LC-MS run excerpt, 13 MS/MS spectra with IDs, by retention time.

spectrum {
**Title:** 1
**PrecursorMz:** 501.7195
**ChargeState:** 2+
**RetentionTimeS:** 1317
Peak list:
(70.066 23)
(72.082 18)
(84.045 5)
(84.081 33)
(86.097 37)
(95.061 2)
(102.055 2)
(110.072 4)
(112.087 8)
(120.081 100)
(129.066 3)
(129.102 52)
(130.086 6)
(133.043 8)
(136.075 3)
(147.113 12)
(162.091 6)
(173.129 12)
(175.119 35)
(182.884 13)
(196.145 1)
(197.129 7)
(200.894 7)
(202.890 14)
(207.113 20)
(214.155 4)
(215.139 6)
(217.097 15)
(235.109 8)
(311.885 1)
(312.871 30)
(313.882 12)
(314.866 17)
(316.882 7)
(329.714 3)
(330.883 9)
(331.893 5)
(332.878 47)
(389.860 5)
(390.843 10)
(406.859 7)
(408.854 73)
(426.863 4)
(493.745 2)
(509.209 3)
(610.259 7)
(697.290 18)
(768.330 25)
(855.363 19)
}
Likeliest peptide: FSASTC[Carbamidomethyl]SSR
Reliability: near certain
Fragment annotation: 120.081 is immonium F, 175.119 is y(1), 768.330 is y(7), 207.113 is a(2), 855.363 is y(8), 697.290 is y(6), 217.097 is b(2)-H2O, 133.043 is immonium C(cam), 235.109 is b(2), 112.087 is immonium R-NH3, 610.259 is y(5), 509.209 is y(4)

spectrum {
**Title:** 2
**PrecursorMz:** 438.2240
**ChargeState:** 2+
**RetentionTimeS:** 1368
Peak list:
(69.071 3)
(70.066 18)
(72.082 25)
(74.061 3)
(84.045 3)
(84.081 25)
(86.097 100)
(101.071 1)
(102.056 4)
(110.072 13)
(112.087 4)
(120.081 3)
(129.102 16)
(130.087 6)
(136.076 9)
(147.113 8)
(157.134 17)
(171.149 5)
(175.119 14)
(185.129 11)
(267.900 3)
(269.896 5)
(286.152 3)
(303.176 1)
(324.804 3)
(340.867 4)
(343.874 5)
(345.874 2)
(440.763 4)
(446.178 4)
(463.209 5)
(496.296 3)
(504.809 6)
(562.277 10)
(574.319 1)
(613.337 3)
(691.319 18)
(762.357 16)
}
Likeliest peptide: IAEVC[Carbamidomethyl]QR
Reliability: near certain
Fragment annotation: 86.097 is immonium L/I, 72.082 is immonium V, 691.319 is y(5), 157.134 is a(2), 762.357 is y(6), 175.119 is y(1), 185.129 is b(2), 562.277 is y(4), 463.209 is y(3), 112.087 is immonium R-NH3, 446.178 is y(3)-NH3, 102.056 is immonium E, 84.045 is immonium E-H2O, 286.152 is y(2)-NH3, 101.071 is immonium Q, 303.176 is y(2)

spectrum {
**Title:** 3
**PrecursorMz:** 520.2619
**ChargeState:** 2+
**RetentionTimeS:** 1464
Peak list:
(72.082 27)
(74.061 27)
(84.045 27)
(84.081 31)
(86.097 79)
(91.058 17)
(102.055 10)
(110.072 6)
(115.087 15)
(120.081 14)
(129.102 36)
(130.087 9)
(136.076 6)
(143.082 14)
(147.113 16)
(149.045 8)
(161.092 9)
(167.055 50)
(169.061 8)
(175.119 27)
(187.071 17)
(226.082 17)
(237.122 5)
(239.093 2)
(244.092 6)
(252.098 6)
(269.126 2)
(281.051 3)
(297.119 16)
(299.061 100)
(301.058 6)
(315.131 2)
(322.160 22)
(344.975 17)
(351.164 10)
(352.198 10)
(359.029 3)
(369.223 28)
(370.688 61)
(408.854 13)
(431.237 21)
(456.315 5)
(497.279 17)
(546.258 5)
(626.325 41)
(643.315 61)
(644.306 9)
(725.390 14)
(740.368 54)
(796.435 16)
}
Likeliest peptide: ENAVEQPPR
Reliability: near certain
Fragment annotation: 626.325 is y(5), 369.223 is y(3), 175.119 is y(1), 84.045 is immonium E-H2O, 72.082 is immonium V, 226.082 is b(2)-H2O, 497.279 is y(4), 297.119 is b(3)-H2O, 796.435 is y(7), 725.390 is y(6), 102.055 is a(1), 352.198 is y(3)-NH3, 244.092 is b(2), 315.131 is b(3)

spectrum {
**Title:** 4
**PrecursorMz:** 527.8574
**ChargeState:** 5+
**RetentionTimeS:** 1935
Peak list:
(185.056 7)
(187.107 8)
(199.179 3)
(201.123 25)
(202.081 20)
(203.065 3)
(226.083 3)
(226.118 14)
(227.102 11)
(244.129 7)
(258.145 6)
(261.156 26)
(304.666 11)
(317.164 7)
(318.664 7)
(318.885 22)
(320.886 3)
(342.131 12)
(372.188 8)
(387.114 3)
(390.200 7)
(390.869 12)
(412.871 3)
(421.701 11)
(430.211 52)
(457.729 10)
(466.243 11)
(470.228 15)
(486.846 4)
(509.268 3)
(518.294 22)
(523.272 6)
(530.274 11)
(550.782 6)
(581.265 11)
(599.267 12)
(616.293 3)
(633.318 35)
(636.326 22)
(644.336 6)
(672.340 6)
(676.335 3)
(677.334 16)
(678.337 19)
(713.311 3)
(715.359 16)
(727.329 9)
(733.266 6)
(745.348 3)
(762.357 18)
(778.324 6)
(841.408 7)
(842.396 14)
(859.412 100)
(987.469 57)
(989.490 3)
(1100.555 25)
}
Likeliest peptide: SSNSDLEADHKTHLLGAPEDKENK
Reliability: very likely
Fragment annotation: 859.412 is y(7), 987.469 is y(9), 430.211 is y(7)²⁺, 633.318 is y(5), 261.156 is y(2), 1100.555 is y(10), 518.294 is y(4), 202.081 is internal SN, 762.357 is y(6), 226.118 is internal GAP, 842.396 is y(7)-NH3, 599.267 is internal PEDKE, 342.131 is internal PED, 227.102 is internal PE, 421.701 is y(7)-NH3²⁺, 372.188 is y(3)-H2O, 317.164 is y(5)²⁺, 841.408 is y(7)-H2O, 244.129 is y(2)-NH3, 390.200 is y(3), 185.056 is internal SD-H2O, 258.145 is internal KE, 550.782 is y(10)²⁺, 713.311 is internal PEDKEN, 203.065 is internal SD, 616.293 is y(5)-NH3

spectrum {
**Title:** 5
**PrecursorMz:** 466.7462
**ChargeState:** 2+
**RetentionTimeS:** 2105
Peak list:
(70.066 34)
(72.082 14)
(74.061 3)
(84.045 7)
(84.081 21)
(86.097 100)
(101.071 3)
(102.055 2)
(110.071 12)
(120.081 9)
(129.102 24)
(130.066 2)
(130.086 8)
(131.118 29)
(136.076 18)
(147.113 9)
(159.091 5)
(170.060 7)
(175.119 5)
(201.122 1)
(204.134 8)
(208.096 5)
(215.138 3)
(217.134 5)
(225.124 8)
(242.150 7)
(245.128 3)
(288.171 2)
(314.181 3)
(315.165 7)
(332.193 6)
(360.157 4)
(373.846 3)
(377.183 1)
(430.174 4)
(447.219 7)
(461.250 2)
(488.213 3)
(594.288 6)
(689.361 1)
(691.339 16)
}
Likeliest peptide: LQPFDQGK
Reliability: near certain
Fragment annotation: 86.097 is immonium L/I, 70.066 is immonium P, 129.102 is y(1)-H2O, 84.081 is immonium K-NH3, 691.339 is y(6), 147.113 is y(1), 120.081 is immonium F, 130.086 is y(1)-NH3, 204.134 is y(2), 225.124 is b(2)-NH3, 447.219 is y(4), 84.045 is immonium Q-NH3, 315.165 is y(3)-NH3, 242.150 is b(2), 332.193 is y(3), 594.288 is y(5), 217.134 is internal PF-CO, 360.157 is internal PFD, 101.071 is immonium Q, 488.213 is internal QPFD, 245.128 is internal PF, 314.181 is y(3)-H2O

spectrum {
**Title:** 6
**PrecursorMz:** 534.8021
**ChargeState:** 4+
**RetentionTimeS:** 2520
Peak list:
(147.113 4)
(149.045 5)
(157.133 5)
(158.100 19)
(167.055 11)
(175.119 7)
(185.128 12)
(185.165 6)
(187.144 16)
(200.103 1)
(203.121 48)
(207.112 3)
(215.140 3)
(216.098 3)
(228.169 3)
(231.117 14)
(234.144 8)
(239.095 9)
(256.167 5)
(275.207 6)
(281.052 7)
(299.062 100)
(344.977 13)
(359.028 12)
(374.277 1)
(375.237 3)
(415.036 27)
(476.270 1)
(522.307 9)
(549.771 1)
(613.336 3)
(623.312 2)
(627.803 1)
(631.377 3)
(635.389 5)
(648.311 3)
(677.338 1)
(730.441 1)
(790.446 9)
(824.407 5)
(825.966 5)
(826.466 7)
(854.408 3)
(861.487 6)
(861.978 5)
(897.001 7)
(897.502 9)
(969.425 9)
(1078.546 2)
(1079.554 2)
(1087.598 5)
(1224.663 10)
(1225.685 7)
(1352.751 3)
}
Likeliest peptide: MVIAAAGAVKHEEVVEQVKK
Reliability: near certain
Fragment annotation: 203.121 is a(2), 231.117 is b(2), 1224.663 is y(10), 897.502 is y(17)²⁺ M+1, 790.446 is y(14)²⁺, 826.466 is y(15)²⁺ M+1, 897.001 is y(17)²⁺, 861.487 is y(16)²⁺, 275.207 is y(2), 825.966 is y(15)²⁺, 256.167 is internal IAA, 1087.598 is y(9), 147.113 is y(1), 1352.751 is y(11), 631.377 is y(5), 200.103 is internal AAG, 730.441 is y(6), 374.277 is y(3)

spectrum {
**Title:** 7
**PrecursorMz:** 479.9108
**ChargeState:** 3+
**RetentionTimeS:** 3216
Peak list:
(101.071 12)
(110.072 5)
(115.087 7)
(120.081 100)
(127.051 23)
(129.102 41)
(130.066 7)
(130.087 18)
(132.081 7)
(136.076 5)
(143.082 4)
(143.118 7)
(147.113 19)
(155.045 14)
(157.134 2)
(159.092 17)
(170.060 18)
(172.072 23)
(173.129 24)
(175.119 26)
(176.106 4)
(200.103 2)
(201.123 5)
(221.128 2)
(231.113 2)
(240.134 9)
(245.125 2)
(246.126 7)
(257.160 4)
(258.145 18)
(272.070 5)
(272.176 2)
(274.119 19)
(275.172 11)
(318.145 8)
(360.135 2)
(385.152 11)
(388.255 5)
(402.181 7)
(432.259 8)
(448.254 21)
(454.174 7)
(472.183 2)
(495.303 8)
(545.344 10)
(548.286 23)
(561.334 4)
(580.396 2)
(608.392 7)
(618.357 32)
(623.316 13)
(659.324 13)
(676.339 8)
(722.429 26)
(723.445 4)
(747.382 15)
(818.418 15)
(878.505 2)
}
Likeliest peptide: GNFTSIAAQC[Carbamidomethyl]LQK
Reliability: near certain
Fragment annotation: 120.081 is immonium F, 129.102 is y(1)-H2O, 548.286 is y(4), 172.072 is b(2), 147.113 is y(1), 130.087 is y(1)-NH3, 258.145 is y(2)-NH3, 818.418 is y(7), 747.382 is y(6), 155.045 is b(2)-NH3, 659.324 is y(5)-NH3, 101.071 is immonium Q, 275.172 is y(2), 676.339 is y(5), 402.181 is b(4)-H2O, 388.255 is y(3), 257.160 is y(2)-H2O, 360.135 is internal AQC[Carbamidomethyl]

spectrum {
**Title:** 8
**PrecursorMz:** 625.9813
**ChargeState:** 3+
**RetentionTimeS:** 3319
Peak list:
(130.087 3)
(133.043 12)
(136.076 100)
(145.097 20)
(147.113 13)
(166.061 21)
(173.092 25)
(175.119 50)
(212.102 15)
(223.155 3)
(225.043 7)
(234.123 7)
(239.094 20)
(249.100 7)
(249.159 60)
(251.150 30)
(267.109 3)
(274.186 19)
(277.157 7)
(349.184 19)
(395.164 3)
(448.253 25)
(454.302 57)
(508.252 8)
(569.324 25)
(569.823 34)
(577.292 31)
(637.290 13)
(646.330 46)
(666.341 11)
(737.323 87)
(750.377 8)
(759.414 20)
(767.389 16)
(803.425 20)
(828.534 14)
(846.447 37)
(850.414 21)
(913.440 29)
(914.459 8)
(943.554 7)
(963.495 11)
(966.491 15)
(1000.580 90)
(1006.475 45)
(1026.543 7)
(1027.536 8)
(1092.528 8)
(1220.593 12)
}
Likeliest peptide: YIIEHQELIC[Carbamidomethyl]EVSSR
Reliability: near certain
Fragment annotation: 136.076 is immonium Y, 737.323 is y(6), 249.159 is a(2), 175.119 is y(1), 577.292 is y(5), 913.440 is b(7), 448.253 is y(4), 850.414 is y(7), 349.184 is y(3), 133.043 is immonium C(cam), 1220.593 is y(10), 963.495 is y(8), 508.252 is internal IEHQ, 1092.528 is y(9), 1026.543 is b(8), 249.100 is internal EH-H2O, 277.157 is b(2), 267.109 is internal EH

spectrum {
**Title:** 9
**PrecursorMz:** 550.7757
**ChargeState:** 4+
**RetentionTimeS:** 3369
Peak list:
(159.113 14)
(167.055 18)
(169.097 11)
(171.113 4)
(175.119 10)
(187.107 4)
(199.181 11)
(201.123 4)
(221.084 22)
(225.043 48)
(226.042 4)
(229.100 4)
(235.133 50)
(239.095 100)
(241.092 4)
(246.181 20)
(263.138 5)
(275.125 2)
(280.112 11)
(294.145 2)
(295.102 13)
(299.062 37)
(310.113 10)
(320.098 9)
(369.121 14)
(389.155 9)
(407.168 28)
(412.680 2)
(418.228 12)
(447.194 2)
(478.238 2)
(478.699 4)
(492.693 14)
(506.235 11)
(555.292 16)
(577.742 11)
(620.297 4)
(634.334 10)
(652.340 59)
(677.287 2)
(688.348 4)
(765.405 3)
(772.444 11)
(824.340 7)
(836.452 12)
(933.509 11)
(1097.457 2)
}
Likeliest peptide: GLC[Carbamidomethyl]FLHHEC[Carbamidomethyl]LPAIPHGDVK
Reliability: very likely
Fragment annotation: 652.340 is y(6), 407.168 is internal PHGD, 246.181 is y(2), 555.292 is y(5), 836.452 is y(8), 418.228 is y(4), 577.742 is b(9)²⁺, 933.509 is y(9), 506.235 is internal PHGDV, 634.334 is y(6)-H2O, 310.113 is internal HGD, 171.113 is b(2)

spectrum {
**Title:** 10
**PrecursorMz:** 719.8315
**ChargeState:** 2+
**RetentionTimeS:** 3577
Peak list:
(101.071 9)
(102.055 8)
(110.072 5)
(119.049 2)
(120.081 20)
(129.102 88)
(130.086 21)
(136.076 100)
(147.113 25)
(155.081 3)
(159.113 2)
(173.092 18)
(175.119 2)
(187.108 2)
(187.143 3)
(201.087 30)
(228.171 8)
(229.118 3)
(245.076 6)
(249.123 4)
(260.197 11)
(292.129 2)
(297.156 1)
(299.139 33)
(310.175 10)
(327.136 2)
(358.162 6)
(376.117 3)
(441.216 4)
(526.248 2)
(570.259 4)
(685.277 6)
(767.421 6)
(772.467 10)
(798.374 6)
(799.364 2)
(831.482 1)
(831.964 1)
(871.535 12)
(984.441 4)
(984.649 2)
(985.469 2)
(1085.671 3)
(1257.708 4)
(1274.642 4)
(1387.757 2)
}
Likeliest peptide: YYQSVIDEMYK
Reliability: near certain
Fragment annotation: 136.076 is immonium Y, 129.102 is y(1)-H2O, 299.139 is a(2), 147.113 is y(1), 130.086 is y(1)-NH3, 310.175 is y(2), 101.071 is immonium Q, 102.055 is immonium E, 685.277 is y(5), 358.162 is internal IDE, 798.374 is y(6), 245.076 is internal DE, 441.216 is y(3), 570.259 is y(4), 376.117 is internal DEM, 229.118 is internal ID, 292.129 is internal YQ, 187.108 is internal SV, 327.136 is b(2), 159.113 is internal SV-CO

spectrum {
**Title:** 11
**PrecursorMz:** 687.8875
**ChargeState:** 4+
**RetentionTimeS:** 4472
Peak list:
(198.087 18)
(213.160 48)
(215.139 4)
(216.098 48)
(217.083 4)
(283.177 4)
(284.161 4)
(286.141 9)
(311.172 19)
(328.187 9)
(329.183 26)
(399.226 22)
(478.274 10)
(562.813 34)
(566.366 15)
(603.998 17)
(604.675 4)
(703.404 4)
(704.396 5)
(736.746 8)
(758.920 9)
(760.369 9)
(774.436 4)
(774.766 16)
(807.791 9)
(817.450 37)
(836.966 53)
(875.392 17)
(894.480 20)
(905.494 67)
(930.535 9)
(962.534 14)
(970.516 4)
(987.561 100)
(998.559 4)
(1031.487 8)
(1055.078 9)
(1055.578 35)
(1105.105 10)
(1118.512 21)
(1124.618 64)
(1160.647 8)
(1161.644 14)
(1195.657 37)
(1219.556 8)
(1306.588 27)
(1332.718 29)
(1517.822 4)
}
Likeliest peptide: NTLVLVDALHGVALHAHGINSNTILR
Reliability: near certain
Fragment annotation: 987.561 is y(9), 905.494 is y(17)²⁺, 1124.618 is y(10), 836.966 is y(16)²⁺, 216.098 is b(2), 213.160 is internal LV, 817.450 is y(7), 1195.657 is y(11), 562.813 is y(10)²⁺, 1332.718 is y(12), 329.183 is b(3), 399.226 is y(11)³⁺, 311.172 is b(3)-H2O, 198.087 is b(2)-H2O, 603.998 is y(17)³⁺, 328.187 is internal LVD, 930.535 is y(8), 1055.078 is y(20)²⁺, 286.141 is internal VDA, 758.920 is y(14)²⁺, 736.746 is y(21)³⁺, 215.139 is internal TL, 970.516 is y(9)-NH3, 774.436 is y(22)³⁺, 703.404 is y(6)

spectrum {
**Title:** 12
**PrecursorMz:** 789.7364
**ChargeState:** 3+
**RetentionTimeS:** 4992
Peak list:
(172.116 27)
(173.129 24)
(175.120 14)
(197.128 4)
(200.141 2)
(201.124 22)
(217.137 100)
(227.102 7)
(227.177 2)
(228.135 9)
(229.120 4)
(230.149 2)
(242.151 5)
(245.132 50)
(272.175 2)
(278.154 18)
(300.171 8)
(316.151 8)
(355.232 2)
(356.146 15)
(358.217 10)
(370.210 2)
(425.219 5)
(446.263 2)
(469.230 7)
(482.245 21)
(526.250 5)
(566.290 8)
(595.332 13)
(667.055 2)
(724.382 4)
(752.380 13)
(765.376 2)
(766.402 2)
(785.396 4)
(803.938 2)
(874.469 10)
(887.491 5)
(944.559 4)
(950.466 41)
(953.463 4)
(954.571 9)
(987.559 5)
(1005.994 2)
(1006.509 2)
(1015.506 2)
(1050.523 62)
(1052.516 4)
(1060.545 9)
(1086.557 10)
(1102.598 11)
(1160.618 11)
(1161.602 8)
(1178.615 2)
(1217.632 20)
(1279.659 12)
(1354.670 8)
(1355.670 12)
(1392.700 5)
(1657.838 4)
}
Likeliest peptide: MLLWQNNLHGPIPEEIGFMK
Reliability: near certain
Fragment annotation: 217.137 is a(2), 245.132 is b(2), 950.466 is y(8), 482.245 is y(4), 1217.632 is y(11), 278.154 is y(2), 356.146 is internal PEE, 595.332 is y(5), 1355.670 is y(12) M+1, 1160.618 is y(10), 358.217 is b(3), 228.135 is internal NL, 300.171 is internal LW, 1354.670 is y(12), 227.102 is internal PE, 469.230 is internal IPEE, 425.219 is y(3), 526.250 is internal PEEIG, 724.382 is y(6), 272.175 is internal LW-CO, 200.141 is internal NL-CO, 227.177 is internal LL

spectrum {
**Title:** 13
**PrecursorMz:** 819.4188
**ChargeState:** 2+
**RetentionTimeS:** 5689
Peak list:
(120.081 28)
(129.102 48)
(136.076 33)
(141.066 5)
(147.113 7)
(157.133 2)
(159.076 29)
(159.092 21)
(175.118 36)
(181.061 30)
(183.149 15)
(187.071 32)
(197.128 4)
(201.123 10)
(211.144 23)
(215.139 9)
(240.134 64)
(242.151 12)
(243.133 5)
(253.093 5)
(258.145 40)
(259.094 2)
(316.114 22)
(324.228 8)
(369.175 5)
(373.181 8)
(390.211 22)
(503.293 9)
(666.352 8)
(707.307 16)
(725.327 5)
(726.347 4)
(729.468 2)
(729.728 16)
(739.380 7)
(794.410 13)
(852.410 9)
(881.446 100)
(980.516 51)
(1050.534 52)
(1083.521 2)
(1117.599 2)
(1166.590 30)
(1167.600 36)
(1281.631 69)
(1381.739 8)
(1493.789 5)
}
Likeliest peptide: GSLVDWVSQYLGTGR
Reliability: near certain
Fragment annotation: 881.446 is y(8), 1281.631 is y(11), 240.134 is b(3)-H2O, 980.516 is y(9), 258.145 is b(3), 1167.600 is y(10) M+1, 175.118 is y(1), 136.076 is immonium Y, 1166.590 is y(10), 159.076 is internal GT, 390.211 is y(4), 159.092 is immonium W, 794.410 is y(7), 201.123 is internal SL, 503.293 is y(5), 373.181 is y(4)-NH3, 666.352 is y(6), 739.380 is b(7)-H2O, 1493.789 is y(13), 141.066 is internal GT-H2O

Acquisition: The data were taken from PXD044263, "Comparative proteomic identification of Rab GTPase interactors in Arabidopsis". The biological source of the sample is Arabidopsis thaliana. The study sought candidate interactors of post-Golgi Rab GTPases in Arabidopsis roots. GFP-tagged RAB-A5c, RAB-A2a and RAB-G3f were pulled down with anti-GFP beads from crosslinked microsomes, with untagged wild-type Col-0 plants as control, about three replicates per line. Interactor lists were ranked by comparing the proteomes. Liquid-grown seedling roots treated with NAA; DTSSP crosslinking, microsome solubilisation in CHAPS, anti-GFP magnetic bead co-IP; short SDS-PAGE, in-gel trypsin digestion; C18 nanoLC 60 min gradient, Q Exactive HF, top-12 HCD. Sample conditions: strain: Col-0; material: roots; treatment: naphthyl acetic acid; dose: 5 µM; time: 3 days after treatment (17 days growth); medium: 0.3x Murashige and Skoog, 1% sucrose, liquid; extract: anti-GFP co-immunoprecipitation of crosslinked microsomes. Proteins were subjected to digestion with trypsin.